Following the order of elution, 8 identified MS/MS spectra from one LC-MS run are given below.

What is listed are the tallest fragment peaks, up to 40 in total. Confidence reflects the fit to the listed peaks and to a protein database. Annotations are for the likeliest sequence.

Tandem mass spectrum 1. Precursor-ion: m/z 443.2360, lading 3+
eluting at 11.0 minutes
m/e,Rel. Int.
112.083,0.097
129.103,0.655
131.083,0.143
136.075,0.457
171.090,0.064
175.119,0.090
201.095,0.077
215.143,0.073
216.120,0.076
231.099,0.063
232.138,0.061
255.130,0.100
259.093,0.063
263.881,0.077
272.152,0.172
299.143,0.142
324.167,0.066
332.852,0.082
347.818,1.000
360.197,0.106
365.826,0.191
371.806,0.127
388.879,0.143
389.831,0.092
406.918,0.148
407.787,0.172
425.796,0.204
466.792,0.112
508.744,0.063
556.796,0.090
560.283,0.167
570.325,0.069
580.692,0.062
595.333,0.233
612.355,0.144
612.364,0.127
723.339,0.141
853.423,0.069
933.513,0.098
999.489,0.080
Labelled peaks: {"y1 +R": 175.119, "y5": 612.355, "y8 +EEE": 999.489, "y9²⁺ +I": 556.796, "y5-NH3": 595.333, "y7-NH3": 853.423}
Putative peptide: SKIEEEPSRPR
P(correct): 0.90
Mods: none
Precursor error: -2.3 ppm
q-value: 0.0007
Taxon: Corynebacterium glutamicum
Measured neutral mass: 1326.686 Da

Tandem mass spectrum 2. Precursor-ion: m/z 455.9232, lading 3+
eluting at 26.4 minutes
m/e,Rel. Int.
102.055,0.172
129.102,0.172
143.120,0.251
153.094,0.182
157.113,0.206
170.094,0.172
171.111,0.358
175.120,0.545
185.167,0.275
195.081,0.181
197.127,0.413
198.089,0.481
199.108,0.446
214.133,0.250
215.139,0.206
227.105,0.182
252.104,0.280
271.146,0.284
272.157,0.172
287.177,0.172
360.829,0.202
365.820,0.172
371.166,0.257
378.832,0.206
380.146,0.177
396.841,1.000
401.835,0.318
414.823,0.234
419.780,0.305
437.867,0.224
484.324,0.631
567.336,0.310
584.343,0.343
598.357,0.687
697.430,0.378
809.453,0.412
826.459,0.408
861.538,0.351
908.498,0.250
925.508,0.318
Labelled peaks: {"y1 +R": 175.120, "y7": 826.459, "y10²⁺ +ELV": 584.343, "b2 +TP": 199.108, "y5-NH3": 567.336, "y7-NH3": 809.453, "y8-NH3": 908.498, "a2": 171.111, "E immonium": 102.055}
Putative peptide: TPELVNQGVRPR
P(correct): 0.90
Mods: none
Precursor error: -3.4 ppm
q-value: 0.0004
Taxon: Corynebacterium glutamicum
Measured neutral mass: 1364.748 Da

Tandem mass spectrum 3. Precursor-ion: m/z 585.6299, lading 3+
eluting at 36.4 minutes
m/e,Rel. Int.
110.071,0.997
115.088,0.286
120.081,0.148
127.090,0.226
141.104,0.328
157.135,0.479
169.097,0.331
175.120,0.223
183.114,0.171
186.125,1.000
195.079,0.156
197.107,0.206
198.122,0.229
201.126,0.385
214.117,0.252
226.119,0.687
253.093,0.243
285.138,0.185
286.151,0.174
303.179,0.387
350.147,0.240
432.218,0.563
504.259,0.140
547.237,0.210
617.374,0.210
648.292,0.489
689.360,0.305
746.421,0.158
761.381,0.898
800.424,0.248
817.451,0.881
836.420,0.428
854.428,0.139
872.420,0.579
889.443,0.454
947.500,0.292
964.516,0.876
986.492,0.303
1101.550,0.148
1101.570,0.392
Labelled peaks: {"y5": 617.374, "y6 +E": 746.421, "y7 +A": 817.451, "y8 +F": 964.516, "y9 +H": 1101.570, "b2 +NV": 214.117, "y7-NH3": 800.424, "y8-NH3": 947.500, "a2": 186.125, "internal-PDH": 350.147, "H immonium": 110.071, "F immonium": 120.081}
Putative peptide: NVEVPDHFAERVNTK
P(correct): 0.90
Mods: none
Precursor error: -3.9 ppm
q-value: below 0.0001
Taxon: Corynebacterium glutamicum
Measured neutral mass: 1753.868 Da

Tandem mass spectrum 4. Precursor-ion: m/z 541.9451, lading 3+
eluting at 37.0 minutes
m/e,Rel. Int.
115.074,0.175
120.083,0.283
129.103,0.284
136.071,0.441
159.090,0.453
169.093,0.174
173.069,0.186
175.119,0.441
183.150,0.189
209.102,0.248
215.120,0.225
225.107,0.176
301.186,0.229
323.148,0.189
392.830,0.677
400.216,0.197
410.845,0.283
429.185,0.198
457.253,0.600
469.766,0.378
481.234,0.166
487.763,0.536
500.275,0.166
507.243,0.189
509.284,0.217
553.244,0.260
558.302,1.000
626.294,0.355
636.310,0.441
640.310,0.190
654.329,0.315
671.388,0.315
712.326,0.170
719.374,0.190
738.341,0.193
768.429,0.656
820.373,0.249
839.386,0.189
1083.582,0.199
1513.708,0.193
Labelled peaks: {"y1 +R": 175.119, "y4 +GPQ": 457.253, "y5 +T": 558.302, "y6 +L": 671.388, "y7 +P": 768.429, "b5": 553.244, "W immonium": 159.090}
Putative peptide: TGWAHTTTPLTGPQR
P(correct): 0.90
Mods: none
Precursor error: -1.9 ppm
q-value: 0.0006
Taxon: Corynebacterium glutamicum
Measured neutral mass: 1622.813 Da

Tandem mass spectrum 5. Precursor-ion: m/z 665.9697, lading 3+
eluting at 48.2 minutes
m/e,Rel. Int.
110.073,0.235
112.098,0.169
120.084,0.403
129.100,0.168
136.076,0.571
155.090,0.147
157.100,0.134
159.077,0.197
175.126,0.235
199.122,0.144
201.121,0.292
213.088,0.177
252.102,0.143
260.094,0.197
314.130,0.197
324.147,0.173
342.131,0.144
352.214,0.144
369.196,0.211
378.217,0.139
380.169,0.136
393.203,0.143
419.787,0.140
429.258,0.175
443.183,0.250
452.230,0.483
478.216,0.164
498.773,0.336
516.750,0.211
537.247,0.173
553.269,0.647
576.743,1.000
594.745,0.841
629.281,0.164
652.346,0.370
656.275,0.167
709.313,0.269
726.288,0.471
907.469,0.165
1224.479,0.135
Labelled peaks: {"y4": 452.230, "y5 +T": 553.269, "y6 +V": 652.346, "b3 +TPD": 314.130, "b4 +E": 443.183, "b7 +PDA": 726.288, "internal-PDE": 342.131, "Y immonium": 136.076}
Putative peptide: TPDEPDAPYSDGVVTGYGR
P(correct): 0.90
Mods: none
Precursor error: +0.8 ppm
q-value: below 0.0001
Taxon: Corynebacterium glutamicum
Measured neutral mass: 1994.887 Da

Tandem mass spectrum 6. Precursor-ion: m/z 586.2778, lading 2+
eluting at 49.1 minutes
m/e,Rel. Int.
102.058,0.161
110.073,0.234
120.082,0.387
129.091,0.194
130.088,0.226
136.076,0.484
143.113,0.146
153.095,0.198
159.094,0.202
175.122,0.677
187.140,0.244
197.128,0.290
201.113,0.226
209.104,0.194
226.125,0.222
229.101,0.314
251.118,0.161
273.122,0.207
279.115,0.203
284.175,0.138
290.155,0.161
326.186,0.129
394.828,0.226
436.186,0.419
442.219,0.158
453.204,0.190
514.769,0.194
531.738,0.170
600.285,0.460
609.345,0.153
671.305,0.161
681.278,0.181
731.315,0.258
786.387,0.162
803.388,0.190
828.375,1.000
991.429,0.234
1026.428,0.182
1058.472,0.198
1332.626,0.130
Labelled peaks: {"y1 +R": 175.122, "y3 +YD": 453.204, "y4 +F": 600.285, "y5 +M": 731.315, "y6 +P": 828.375, "y8 +TE": 1058.472, "y2-NH3": 273.122, "y3-NH3": 436.186, "b2-H2O": 197.128, "a2": 187.140, "internal-PM": 229.101, "F immonium": 120.082, "Y immonium": 136.076}
Putative peptide: ITEPMFYDR
P(correct): 0.99
Mods: none
Precursor error: +2.6 ppm
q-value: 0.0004
Taxon: Corynebacterium glutamicum
Measured neutral mass: 1170.541 Da

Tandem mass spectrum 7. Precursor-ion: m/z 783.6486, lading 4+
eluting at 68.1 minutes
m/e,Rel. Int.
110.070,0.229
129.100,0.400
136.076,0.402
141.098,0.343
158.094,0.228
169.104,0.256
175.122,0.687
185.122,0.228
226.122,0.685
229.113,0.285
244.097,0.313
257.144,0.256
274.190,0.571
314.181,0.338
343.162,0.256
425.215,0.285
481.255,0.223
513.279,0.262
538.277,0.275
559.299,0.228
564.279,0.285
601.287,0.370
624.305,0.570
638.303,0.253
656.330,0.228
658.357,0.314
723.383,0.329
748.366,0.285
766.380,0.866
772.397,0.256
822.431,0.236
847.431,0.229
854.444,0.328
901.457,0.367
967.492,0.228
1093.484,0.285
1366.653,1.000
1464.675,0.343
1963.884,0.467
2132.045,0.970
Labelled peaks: {"y1 +R": 175.122, "y2 +V": 274.190, "y6": 766.380, "y11": 1366.653, "y14²⁺ +LID": 854.444, "y19": 2132.045, "b5": 559.299, "b6 +V": 658.357, "b7 +N": 772.397, "b8 +E": 901.457, "y1-NH3": 158.094, "y6-H2O": 748.366, "y9-H2O": 1093.484, "y12-NH3": 1464.675, "internal-PAG": 226.122, "internal-NE": 244.097, "internal-VNE": 343.162, "Y immonium": 136.076}
Putative peptide: MKEVAVNEVPAGAQLIDVRETDEYAEVR
P(correct): 0.90
Mods: none
Precursor error: +1.5 ppm
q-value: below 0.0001
Taxon: Corynebacterium glutamicum
Measured neutral mass: 3130.565 Da

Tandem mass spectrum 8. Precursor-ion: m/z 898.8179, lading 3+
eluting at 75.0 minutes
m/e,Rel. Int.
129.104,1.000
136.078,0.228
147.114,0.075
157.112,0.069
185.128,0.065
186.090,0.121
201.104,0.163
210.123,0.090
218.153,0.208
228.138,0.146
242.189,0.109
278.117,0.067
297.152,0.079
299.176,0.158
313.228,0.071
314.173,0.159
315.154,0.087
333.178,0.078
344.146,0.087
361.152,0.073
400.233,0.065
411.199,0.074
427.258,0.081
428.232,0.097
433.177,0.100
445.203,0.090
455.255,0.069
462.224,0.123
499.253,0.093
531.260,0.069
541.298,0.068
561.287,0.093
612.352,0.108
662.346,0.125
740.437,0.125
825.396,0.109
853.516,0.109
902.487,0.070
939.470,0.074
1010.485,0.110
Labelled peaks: {"y1 +K": 147.114, "y2 +A": 218.153, "y3 +D": 333.178, "y4 +E": 462.224, "y5 +V": 561.287, "y6 +T": 662.346, "y7 +Y": 825.396, "y9 +AN": 1010.485, "b2 +IK": 242.189, "b3 +A": 313.228, "b4 +N": 427.258, "b7 +IAE": 740.437, "b8 +I": 853.516, "y1-H2O": 129.104, "y4-NH3": 445.203, "internal-ANI": 299.176, "internal-IAE": 314.173, "internal-VED": 344.146, "Y immonium": 136.078}
Putative peptide: IKANIAEILKQEGYIANYTVEDAK
P(correct): 0.99
Mods: none
Precursor error: +1.6 ppm
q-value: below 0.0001
Taxon: Corynebacterium glutamicum
Measured neutral mass: 2693.432 Da

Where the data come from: Biological source: Corynebacterium glutamicum ATCC 13032. Conditions of this sample: strain: ATCC 13032; genotype: wild type; material: cells; medium: glucose minimal medium; time: late exponential phase; treatment: regular iron; dose: 36 µM iron. Enzyme: trypsin. The peptides were measured on TripleTOF 6600.